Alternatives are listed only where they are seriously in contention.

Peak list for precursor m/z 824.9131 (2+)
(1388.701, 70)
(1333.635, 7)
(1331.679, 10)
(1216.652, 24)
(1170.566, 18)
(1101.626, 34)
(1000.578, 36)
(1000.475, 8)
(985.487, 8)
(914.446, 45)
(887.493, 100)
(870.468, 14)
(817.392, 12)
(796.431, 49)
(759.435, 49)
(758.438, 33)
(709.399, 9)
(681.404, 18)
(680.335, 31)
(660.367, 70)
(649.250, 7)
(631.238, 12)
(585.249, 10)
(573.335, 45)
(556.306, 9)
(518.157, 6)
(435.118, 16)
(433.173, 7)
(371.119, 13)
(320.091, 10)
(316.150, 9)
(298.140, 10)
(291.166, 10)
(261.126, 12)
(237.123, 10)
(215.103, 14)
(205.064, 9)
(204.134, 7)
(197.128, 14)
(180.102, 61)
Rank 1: IM[Oxidation]GDDTIQVSPTTVR
Estimated confidence: near certain, 99%
Next best: nothing close
Mods: oxidation on M2; Elemental formula: C68H117N19O26S; Precursor error: -1.3 ppm; Matched intensity: 60%; Backbone bonds with an ion: 9 of 14; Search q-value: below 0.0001; Source protein: Aspartate-semialdehyde dehydrogenase (asd, Q8KB62); Organism: Chlorobaculum tepidum; Observed mass: 1647.812 Da
Assignments: y5 at 573.335, y6 at 660.367, y7 at 759.435, y8 at 887.493, y9 at 1000.578, y10 at 1101.626, y11 at 1216.652, y12 at 1331.679, y13 at 1388.701, b2 at 261.126, b4 at 433.173, b6 at 649.250, y5-NH3 at 556.306, y8-NH3 at 870.468, b2-CH4SO at 197.128, b6-CH4SO at 585.249, b6-H2O at 631.238, internal-M[Oxidation]G at 205.064, internal-M[Oxidation]GD at 320.091, internal-M[Oxidation]GDD at 435.118

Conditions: This sample is of Chlorobaculum tepidum TLS origin. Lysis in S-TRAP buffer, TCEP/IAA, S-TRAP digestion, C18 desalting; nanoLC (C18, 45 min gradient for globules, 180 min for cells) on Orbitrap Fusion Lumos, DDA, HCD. Recorded for this sample: material: whole cell lysate; time: 20 hours post incubation. The proteins were cleaved with trypsin. Fragmentation was carried out by HCD.